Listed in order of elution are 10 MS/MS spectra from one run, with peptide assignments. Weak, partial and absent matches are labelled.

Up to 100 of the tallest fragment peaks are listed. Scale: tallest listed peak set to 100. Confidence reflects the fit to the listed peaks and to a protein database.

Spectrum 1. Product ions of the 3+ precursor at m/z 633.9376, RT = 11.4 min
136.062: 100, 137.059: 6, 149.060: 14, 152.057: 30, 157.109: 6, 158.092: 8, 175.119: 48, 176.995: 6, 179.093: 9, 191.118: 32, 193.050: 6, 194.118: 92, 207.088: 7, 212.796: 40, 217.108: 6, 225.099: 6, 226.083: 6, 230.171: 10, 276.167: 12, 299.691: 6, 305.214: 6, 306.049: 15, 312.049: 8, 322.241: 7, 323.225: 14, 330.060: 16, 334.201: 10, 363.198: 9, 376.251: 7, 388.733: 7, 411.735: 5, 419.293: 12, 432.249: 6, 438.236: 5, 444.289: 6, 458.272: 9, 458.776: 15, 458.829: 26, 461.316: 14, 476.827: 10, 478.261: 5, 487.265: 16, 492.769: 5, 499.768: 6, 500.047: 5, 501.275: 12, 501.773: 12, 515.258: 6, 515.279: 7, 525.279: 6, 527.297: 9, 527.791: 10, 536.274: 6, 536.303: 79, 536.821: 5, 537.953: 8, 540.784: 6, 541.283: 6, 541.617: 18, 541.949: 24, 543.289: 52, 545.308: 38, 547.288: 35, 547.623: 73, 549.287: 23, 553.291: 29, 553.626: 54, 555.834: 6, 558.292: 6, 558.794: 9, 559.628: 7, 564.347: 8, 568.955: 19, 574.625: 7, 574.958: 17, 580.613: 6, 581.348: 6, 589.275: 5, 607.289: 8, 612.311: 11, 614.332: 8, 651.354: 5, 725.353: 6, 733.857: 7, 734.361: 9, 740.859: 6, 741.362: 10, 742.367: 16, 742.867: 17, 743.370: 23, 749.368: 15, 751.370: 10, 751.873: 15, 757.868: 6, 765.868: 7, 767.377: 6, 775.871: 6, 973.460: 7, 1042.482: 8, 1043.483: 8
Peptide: [TMTpro]-RHSHS[Phospho]HS[Phospho]PM[Oxidation]STR 0.50; or [TMTpro]-RHSHSHS[Phospho]PM[Oxidation]S[Phospho]TR 0.10; or [TMTpro]-RHS[Phospho]HS[Phospho]HSPM[Oxidation]STR 0.10; or [TMTpro]-RHS[Phospho]HSHS[Phospho]PM[Oxidation]STR 0.10
Protein: Transformer-2 protein homolog beta (Tra2b, P62996)
Labelled peaks (first sequence):
157.109	y1-H2O
158.092	y1-NH3
175.119	y1
276.167	y2
299.691	b2^2
305.214	intact tag
334.201	b3-H2O^2
363.198	y3
411.735	b4^2
461.316	b1
543.289	y5-CH4SO
581.348	b2-NH3
589.275	y5-H2O
607.289	y5

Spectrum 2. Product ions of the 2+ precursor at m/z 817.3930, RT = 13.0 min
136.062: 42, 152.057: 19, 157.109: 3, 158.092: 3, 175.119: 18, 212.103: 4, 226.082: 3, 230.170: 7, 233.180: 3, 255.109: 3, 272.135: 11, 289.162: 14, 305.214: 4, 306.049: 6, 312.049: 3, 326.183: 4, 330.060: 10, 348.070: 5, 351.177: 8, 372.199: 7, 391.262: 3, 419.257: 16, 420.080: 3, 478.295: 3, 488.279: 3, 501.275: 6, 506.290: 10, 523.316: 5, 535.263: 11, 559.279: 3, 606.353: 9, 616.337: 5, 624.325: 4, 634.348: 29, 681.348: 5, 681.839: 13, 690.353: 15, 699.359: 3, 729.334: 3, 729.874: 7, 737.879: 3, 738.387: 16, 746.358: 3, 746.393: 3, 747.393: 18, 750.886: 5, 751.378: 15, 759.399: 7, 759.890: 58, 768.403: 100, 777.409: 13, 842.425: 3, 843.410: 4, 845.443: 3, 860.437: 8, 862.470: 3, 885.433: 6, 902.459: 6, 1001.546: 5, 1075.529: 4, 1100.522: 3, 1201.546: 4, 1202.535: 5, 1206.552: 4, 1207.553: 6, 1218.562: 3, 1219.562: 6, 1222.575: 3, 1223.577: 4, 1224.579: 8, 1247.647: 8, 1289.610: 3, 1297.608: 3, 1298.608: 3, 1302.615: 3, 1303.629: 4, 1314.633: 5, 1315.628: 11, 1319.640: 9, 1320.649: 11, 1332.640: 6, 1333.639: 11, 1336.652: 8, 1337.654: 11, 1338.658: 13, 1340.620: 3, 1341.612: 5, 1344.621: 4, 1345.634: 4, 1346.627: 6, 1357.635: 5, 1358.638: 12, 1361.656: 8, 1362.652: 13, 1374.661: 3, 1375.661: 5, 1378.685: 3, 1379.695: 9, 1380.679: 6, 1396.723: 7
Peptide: [TMTpro]-NSQPNRYT[Phospho]NR 0.99
Precursor mass error: +1.2 ppm
Protein: Cyclin-dependent kinase 9 (Cdk9, Q99J95)
Stretches of unproven order: P4-N5, Y7-T8
Labelled peaks:
157.109	y1-H2O
158.092	y1-NH3
175.119	y1
272.135	y2-NH3
289.162	y2
305.214	intact tag
372.199	y3-H3PO4
391.262	a1
419.257	b1
478.295	a2
488.279	b2-H2O
501.275	b6^2
506.290	b2
535.263	y4-H3PO4
559.279	y9-H3PO4^2
606.353	a3
616.337	b3-H2O
624.325	b8-H3PO4^2
634.348	b3
681.348	b9-H3PO4^2
768.403	precursor-H3PO4^2
845.443	b5
902.459	y7-H3PO4
1001.546	b6
1247.647	b8-H3PO4
1345.634	b8
1346.627	b8 13C

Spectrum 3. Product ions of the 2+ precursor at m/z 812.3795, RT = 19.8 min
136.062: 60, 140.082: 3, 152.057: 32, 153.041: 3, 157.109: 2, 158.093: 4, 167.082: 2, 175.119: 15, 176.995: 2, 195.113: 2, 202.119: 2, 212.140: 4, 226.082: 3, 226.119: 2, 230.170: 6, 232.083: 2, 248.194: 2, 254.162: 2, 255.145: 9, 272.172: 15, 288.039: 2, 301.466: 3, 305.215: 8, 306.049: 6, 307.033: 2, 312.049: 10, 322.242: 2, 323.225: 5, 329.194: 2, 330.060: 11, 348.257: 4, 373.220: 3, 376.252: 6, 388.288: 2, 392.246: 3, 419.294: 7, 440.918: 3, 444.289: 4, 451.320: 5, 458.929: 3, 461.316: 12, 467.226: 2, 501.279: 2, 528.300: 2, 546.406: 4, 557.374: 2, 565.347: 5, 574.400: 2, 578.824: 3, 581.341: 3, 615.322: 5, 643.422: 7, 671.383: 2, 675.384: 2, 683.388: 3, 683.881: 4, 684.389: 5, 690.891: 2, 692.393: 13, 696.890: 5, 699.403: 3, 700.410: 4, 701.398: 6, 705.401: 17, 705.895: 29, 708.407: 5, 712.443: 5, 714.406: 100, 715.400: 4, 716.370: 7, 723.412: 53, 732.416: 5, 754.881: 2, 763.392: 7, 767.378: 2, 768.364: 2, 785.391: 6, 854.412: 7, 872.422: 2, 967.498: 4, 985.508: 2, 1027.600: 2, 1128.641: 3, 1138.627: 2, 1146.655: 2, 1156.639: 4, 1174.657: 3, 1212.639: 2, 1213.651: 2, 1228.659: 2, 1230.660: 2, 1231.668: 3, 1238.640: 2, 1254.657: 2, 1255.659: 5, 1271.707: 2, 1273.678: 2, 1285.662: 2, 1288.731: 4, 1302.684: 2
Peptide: [TMTpro]-RLS[Phospho]S[Phospho]TGGQTPR 0.85
Precursor mass error: -3.6 ppm
Protein: Protein IWS1 homolog (Iws1, Q8C1D8)
Stretches of unproven order: none
Labelled peaks:
157.109	y1-H2O
158.093	y1-NH3
175.119	y1
254.162	y2-H2O
255.145	y2-NH3
272.172	y2
305.215	intact tag
373.220	y3
461.316	b1
501.279	y4
546.406	a2
557.374	b2-NH3
574.400	b2
615.322	y6
643.422	b3-H3PO4
716.370	y7
763.392	precursor-H3PO4^2
785.391	y8-H3PO4

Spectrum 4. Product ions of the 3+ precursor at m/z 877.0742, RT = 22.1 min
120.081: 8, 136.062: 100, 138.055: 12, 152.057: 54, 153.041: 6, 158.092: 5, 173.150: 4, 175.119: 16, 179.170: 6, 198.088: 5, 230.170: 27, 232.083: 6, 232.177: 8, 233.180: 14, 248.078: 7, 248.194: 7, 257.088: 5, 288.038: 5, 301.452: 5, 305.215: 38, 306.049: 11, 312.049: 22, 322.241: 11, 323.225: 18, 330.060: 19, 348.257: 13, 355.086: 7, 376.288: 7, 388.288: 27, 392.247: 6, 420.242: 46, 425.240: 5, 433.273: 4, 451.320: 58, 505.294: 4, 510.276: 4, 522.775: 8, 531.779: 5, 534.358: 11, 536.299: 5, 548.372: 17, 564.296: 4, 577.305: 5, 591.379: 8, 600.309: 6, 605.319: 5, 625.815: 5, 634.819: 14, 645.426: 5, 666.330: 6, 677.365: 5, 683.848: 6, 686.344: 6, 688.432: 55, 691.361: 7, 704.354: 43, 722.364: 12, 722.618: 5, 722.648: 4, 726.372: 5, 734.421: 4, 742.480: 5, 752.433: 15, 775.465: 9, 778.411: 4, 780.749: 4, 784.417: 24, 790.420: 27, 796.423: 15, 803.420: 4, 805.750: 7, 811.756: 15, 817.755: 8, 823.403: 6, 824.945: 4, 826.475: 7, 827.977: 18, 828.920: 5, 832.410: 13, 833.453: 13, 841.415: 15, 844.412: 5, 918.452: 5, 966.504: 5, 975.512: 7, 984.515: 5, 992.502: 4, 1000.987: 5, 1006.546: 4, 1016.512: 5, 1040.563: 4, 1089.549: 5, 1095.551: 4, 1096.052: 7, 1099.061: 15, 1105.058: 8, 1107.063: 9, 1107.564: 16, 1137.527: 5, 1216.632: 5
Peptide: [TMTpro]-DGSGTPSRHS[Phospho]LSGSS[Phospho]PGM[Oxidation]K[TMTpro] 0.50; or [TMTpro]-DGSGTPSRHS[Phospho]LS[Phospho]GSSPGM[Oxidation]K[TMTpro] 0.20; or [TMTpro]-DGSGTPSRHS[Phospho]LSGS[Phospho]SPGM[Oxidation]K[TMTpro] 0.15; or [TMTpro]-DGSGTPS[Phospho]RHSLSGSS[Phospho]PGM[Oxidation]K[TMTpro] 0.05
Protein: Serine/arginine repetitive matrix protein 2 (Srrm2, Q8BTI8)
Labelled peaks (first sequence):
305.215	intact tag
392.247	a1
420.242	b1
451.320	y1
522.775	b8-H2O^2
531.779	b8^2
534.358	y2-CH4SO
536.299	a3
564.296	b3
591.379	y3-CH4SO
600.309	b9^2
634.819	b10-H3PO4^2
688.432	y4-CH4SO
691.361	b11-H3PO4^2
704.354	b5-H2O
722.364	b5
734.421	y4-H2O
752.433	y4
844.412	precursor-H3PO4^3

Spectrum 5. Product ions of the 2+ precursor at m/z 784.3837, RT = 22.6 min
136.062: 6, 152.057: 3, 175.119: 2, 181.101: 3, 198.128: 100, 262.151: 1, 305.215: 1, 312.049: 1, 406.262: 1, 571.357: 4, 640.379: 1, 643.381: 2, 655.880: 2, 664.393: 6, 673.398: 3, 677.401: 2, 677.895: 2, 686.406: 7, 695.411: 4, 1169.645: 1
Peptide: [TMTpro]-TTS[Phospho]RS[Phospho]PVLSR 0.50; or [TMTpro]-TT[Phospho]SRS[Phospho]PVLSR 0.35
Labelled peaks (first sequence):
175.119	y1
262.151	y2
305.215	intact tag
406.262	b1
571.357	y5
640.379	y6-H3PO4

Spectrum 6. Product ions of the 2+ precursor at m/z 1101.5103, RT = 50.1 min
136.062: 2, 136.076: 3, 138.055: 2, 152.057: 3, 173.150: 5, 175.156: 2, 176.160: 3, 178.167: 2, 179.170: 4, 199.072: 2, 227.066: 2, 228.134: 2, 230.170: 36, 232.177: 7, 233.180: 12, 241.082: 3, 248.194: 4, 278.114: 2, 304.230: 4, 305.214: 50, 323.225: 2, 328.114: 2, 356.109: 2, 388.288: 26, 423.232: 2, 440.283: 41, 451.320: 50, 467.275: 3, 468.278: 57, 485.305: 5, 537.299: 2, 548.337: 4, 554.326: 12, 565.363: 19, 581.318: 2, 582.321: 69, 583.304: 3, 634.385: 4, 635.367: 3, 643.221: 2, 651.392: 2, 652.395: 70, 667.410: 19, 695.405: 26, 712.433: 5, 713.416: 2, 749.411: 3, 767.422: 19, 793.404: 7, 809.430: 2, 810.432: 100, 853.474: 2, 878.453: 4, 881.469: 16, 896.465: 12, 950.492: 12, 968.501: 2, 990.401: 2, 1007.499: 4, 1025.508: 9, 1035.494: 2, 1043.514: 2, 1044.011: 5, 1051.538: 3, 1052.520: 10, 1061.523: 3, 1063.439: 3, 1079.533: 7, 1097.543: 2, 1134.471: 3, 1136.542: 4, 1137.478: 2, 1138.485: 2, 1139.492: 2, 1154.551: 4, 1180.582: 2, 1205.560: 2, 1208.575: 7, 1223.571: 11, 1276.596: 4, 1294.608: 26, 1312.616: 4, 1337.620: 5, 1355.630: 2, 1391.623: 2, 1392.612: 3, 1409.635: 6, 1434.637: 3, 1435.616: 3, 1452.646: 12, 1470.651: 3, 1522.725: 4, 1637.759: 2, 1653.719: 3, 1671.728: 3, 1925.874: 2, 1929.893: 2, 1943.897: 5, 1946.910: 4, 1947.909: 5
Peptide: [TMTpro]-YNLDAS[Phospho]EEEDSNK[TMTpro] 0.99
Precursor mass error: +1.7 ppm
Protein: Zinc finger Ran-binding domain-containing protein 2 (Zranb2, Q9R020)
Stretches of unproven order: none
Labelled peaks:
136.076	imm Y
228.134	internal NL
305.214	intact tag
440.283	a1
451.320	y1
468.278	b1
548.337	y2-NH3
554.326	a2
565.363	y2
582.321	b2
634.385	y3-H2O
635.367	y3-NH3
652.395	y3
667.410	a3
695.405	b3
749.411	y4-H2O
767.422	y4
793.404	b4-NH3
810.432	b4
853.474	a5
878.453	y5-H2O
881.469	b5
896.465	y5
950.492	b6-H3PO4
1007.499	y6-H2O
1025.508	y6
1052.520	precursor-H3PO4^2
1079.533	b7-H3PO4
1136.542	y7-H2O
1154.551	y7
1208.575	b8-H3PO4
1223.571	y8-H3PO4
1294.608	y9-H3PO4
1337.620	b9-H3PO4
1409.635	y10-H3PO4
1452.646	b10-H3PO4
1522.725	y11-H3PO4
1653.719	b12-H3PO4

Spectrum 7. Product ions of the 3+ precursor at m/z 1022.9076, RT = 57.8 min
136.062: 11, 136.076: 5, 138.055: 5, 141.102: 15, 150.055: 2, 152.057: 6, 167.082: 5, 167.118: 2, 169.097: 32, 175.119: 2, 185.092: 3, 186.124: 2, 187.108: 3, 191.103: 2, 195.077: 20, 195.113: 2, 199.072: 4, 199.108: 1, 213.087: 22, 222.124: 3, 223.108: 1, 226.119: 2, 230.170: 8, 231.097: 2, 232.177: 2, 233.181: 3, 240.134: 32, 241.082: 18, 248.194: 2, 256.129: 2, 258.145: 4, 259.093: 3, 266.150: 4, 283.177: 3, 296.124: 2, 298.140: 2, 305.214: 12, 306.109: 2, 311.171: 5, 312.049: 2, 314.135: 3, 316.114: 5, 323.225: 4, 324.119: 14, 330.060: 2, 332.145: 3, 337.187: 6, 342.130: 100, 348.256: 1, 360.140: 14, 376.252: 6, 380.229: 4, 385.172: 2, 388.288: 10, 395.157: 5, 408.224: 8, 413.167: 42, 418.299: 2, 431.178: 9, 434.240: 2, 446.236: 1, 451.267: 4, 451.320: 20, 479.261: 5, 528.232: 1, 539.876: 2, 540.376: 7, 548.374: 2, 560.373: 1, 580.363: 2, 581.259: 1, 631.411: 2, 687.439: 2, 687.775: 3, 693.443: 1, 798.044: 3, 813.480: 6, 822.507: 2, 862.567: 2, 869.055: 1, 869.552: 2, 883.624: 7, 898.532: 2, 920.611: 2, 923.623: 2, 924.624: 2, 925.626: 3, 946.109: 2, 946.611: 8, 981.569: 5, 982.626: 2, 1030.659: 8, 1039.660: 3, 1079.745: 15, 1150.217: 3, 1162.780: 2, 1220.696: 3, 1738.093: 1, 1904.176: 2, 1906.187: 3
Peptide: [Acetyl]-SETAPAAPAAPAPAEK[TMTpro]T[Phospho]PVK[TMTpro]K[TMTpro] 0.99
Precursor mass error: +0.8 ppm
Protein: Histone H1.4 (H1-4, P43274)
Stretches of unproven order: S1-E2, A6-T17, P18-V19
Labelled peaks:
141.102	internal AP-CO
169.097	internal AP
231.097	a2
240.134	internal APA
241.082	b2-H2O
259.093	b2
266.150	internal PAP
298.140	internal PAE
305.214	intact tag
311.171	internal APAA
332.145	a3
337.187	internal PAAP
342.130	b3-H2O
360.140	b3
408.224	internal PAAPA
413.167	b4-H2O
431.178	b4
451.320	y1
479.261	internal PAAPAA
528.232	b5
540.376	y4^2
581.259	b6-H2O
798.044	y6-H3PO4^2
862.567	y7-H3PO4^2
883.624	y2
898.532	internal PAPAEK[TMTpro]
946.611	y9-H3PO4^2
1030.659	y11-H3PO4^2
1079.745	y4
1150.217	y14-H3PO4^2
1162.780	y5-H3PO4

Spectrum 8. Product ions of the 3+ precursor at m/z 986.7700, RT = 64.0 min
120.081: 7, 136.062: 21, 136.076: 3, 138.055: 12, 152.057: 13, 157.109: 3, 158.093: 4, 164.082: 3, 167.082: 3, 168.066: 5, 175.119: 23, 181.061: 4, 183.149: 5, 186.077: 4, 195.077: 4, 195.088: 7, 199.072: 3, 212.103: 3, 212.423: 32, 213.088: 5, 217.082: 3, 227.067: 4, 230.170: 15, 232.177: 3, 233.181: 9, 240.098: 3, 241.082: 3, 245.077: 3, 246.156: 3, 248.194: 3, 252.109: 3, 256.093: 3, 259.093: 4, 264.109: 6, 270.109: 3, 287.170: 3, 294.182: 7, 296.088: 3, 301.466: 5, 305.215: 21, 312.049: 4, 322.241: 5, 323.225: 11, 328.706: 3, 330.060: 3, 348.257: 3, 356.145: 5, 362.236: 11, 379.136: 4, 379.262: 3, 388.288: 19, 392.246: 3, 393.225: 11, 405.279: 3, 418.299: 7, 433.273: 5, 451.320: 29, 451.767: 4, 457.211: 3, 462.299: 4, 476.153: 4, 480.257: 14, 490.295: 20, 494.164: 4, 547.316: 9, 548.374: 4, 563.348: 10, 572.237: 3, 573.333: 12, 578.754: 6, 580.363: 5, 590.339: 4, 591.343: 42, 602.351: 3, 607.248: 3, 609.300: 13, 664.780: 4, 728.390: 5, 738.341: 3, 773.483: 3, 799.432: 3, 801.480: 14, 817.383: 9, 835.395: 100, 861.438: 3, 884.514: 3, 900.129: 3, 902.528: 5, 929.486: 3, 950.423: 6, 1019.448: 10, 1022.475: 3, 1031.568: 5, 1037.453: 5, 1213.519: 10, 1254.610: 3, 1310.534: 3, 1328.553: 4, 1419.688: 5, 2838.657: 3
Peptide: [TMTpro]-GQTPLTEGSEDLDGHS[Phospho]DPEESFAR 0.99
Precursor mass error: -0.2 ppm
Protein: Reticulophagy regulator 3 (Retreg3, Q9CQV4)
Stretches of unproven order: P4-L5, G8-D11, L12-S16
Labelled peaks:
120.081	imm F
157.109	y1-H2O
158.093	y1-NH3
175.119	y1
195.088	internal GH
199.072	internal SE-H2O
213.088	internal DP
217.082	internal SE
227.067	internal ED-H2O
241.082	internal EE-H2O
245.077	internal ED
246.156	y2
259.093	internal EE
305.215	intact tag
356.145	internal PEE
362.236	b1
393.225	y3
462.299	a2
480.257	y4
490.295	b2
563.348	a3
573.333	b3-H2O
578.754	y10-H3PO4^2
591.343	b3
609.300	y5
664.780	y12-H3PO4^2
738.341	y6
773.483	a5
801.480	b5
817.383	y7-H2O
835.395	y7
884.514	b6-H2O
902.528	b6
950.423	y8
1019.448	y9-H3PO4
1031.568	b7
1213.519	y11-H3PO4
1328.553	y12-H3PO4
1419.688	b11

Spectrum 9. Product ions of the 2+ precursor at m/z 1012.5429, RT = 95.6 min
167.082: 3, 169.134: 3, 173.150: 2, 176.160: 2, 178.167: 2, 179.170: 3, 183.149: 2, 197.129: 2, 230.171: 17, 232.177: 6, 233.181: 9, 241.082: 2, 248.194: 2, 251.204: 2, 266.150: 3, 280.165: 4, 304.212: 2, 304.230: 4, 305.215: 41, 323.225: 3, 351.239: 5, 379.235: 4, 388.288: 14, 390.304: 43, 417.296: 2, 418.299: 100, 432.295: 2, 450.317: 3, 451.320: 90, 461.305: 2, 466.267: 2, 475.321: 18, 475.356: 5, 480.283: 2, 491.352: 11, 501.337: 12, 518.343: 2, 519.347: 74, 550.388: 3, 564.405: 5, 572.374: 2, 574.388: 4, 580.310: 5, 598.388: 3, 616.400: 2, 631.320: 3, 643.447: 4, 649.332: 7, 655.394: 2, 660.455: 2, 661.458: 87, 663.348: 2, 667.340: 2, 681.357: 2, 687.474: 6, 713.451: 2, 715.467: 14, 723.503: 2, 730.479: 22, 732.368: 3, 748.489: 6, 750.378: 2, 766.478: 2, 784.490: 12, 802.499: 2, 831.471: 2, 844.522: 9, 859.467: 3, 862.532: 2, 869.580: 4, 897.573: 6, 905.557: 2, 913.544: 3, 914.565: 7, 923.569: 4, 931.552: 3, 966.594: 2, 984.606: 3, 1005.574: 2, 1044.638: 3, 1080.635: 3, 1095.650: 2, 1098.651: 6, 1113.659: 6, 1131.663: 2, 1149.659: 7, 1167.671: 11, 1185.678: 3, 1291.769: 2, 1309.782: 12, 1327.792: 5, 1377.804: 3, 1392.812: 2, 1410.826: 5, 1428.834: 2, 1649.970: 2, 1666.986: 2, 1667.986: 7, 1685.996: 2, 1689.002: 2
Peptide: [TMTpro]-LTPVS[Phospho]LSNS[Phospho]PIK[TMTpro] 0.95
Precursor mass error: +2.9 ppm
Protein: Transcriptional regulator ATRX (Atrx, Q61687)
Stretches of unproven order: S5-S9
Labelled peaks:
169.134	internal PV-CO
197.129	internal PV
305.215	intact tag
390.304	a1
418.299	b1
451.320	y1
491.352	a2
501.337	b2-H2O
519.347	b2
564.405	y2
598.388	b3-H2O
616.400	b3
643.447	y3-H2O
661.458	y3
687.474	a4
715.467	b4
730.479	y4-H3PO4
784.490	b5-H3PO4
844.522	y5-H3PO4
897.573	b6-H3PO4
931.552	y6-H3PO4
984.606	b7-H3PO4
1044.638	y7-H3PO4
1098.651	b8-H3PO4

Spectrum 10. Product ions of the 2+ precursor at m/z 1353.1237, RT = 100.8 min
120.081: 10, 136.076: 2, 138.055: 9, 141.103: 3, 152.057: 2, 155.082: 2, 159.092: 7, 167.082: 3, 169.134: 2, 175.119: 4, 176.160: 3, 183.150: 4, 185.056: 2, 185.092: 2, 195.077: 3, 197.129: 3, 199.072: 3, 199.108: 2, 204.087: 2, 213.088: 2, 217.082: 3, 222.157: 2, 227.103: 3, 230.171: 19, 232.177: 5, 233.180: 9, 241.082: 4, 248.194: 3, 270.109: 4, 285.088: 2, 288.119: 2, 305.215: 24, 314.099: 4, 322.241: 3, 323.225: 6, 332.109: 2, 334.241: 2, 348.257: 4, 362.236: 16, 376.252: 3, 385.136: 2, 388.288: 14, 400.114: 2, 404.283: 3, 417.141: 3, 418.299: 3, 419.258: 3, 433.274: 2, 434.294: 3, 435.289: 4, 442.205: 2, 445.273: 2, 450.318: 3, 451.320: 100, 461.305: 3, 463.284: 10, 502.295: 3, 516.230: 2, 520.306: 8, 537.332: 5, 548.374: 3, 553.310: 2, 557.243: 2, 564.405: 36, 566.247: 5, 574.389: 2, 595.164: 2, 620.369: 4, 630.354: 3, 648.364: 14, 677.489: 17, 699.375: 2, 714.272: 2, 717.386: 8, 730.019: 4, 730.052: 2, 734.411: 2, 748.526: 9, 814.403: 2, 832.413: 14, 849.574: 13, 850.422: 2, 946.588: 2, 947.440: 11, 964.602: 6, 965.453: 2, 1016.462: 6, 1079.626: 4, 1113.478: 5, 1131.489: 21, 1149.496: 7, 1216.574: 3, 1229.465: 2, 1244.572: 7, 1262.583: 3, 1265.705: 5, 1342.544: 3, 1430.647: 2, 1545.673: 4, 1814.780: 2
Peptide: [TMTpro]-GTGQS[Phospho]DDS[Phospho]DIWDDTALIK[TMTpro] 0.99
Precursor mass error: +6.0 ppm
Protein: Survival motor neuron protein (Smn1, P97801)
Stretches of unproven order: S5-I10
Labelled peaks:
159.092	imm W
199.072	internal DT-H2O
217.082	internal DT
270.109	internal DTA-H2O
288.119	internal DTA
305.215	intact tag
314.099	internal DDT-H2O
332.109	internal DDT
334.241	a1
362.236	b1
417.141	internal WDD
434.294	y1-NH3
435.289	a2
445.273	b2-H2O
451.320	y1
463.284	b2
502.295	b3-H2O
520.306	b3
564.405	y2
620.369	a4
630.354	b4-H2O
648.364	b4
677.489	y3
717.386	b5-H3PO4
748.526	y4
832.413	b6-H3PO4
849.574	y5
946.588	y6-H2O
947.440	b7-H3PO4
964.602	y6
1079.626	y7
1229.465	b9-H3PO4
1265.705	y8
1342.544	b10-H3PO4

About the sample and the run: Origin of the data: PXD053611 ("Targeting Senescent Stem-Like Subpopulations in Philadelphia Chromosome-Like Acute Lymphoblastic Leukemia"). The sample derives from Mus musculus. The sample: run type: fraction series; material: leukemia cells from xenograft; health: CRLF2-rearranged Ph-like B-cell acute lymphoblastic leukemia; treatment: ruxolitinib in vivo; extract: TiO2 phosphopeptide enrichment; mixed channels: ruxolitinib 0, 3, 7, 28, 56 days in two xenograft models; fraction: 8. The peptides result from digestion with trypsin. Fragment spectra were generated by HCD and measured on Q Exactive HF.